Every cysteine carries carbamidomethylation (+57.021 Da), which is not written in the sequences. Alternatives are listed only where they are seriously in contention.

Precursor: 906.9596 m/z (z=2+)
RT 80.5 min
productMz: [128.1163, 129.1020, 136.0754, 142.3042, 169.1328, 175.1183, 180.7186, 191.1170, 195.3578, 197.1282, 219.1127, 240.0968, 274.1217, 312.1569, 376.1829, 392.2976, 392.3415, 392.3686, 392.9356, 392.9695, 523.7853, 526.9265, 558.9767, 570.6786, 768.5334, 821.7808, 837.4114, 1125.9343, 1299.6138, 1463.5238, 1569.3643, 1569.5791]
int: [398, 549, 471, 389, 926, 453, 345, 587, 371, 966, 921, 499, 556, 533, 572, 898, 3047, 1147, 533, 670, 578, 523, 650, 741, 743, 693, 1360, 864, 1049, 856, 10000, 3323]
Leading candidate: AFVPVIDSFGFETDLR
Conf.: good
Error: -2.6 ppm
Protein's organism: Schistosoma mansoni
Order taken from the database: A1-F2, V3-V5, I6-F9, G10-L15
Annotation:
- 175.12: y_1
- 191.12: a_2
- 219.11: b_2
- 837.41: y_7
- 1299.61: y_11

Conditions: The sample under study is from Schistosoma mansoni. Protease for the digest: trypsin. The instrument used was Q Exactive HF.